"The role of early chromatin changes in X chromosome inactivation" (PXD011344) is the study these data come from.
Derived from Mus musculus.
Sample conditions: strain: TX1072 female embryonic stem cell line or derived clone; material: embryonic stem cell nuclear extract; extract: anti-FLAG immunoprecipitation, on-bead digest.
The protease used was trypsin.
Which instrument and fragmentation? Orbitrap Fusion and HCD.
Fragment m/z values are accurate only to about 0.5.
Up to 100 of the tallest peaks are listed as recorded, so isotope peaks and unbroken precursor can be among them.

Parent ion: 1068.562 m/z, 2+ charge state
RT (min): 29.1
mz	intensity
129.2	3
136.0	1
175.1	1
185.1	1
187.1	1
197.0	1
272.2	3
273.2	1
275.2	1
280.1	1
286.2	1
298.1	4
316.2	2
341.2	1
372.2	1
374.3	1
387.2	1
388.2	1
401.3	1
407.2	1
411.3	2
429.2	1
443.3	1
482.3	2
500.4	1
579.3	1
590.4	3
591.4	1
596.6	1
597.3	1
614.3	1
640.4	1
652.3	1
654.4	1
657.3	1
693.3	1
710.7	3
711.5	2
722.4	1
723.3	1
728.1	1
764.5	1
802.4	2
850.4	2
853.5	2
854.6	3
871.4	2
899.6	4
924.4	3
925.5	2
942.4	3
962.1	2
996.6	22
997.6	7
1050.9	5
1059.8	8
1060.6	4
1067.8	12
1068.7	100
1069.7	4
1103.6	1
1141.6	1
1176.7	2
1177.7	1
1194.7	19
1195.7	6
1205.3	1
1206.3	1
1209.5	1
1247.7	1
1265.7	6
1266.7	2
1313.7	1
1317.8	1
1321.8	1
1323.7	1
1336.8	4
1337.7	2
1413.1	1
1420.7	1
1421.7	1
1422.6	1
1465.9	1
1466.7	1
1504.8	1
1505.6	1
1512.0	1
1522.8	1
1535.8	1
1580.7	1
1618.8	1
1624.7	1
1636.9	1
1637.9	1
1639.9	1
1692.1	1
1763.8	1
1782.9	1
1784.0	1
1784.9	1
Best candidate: LTTLANGEAAPTPPPDSEVKK (almost certain)
Theoretical neutral mass: 2135.1110 Da | Share of listed intensity explained: 41% | Cleavages seen: 14 of 20 | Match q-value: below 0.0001 | Order taken from the database: L1-T3, P11-T12, P15-D16, S17-E18
Fragment matches:
* 129.2 = y1-H2O
* 187.1 = a2
* 275.2 = y2
* 298.1 = b3-H2O
* 316.2 = b3
* 374.3 = y3
* 401.3 = a4
* 411.3 = b4-H2O
* 429.2 = b4
* 482.3 = b5-H2O
* 500.4 = b5
* 590.4 = y5
* 591.4 = y5 M+1
* 597.3 = b6-NH3
* 614.3 = b6
* 654.4 = b7-NH3
* 802.4 = y7
* 853.5 = b9-H2O
* 871.4 = b9
* 899.6 = y8
* 924.4 = b10-H2O
* 942.4 = b10
* 996.6 = y9
* 997.6 = y9 M+1
* 1059.8 = precursor-H2O++
* 1176.7 = y11-H2O
* 1194.7 = y11
* 1195.7 = y11 M+1
* 1247.7 = y12-H2O
* 1265.7 = y12
* 1266.7 = y12 M+1
* 1317.8 = b14-NH3
* 1336.8 = y13
* 1337.7 = y13 M+1
* 1465.9 = y14
* 1466.7 = y14 M+1
* 1504.8 = y15-H2O
* 1505.6 = y15-H2O M+1
* 1522.8 = y15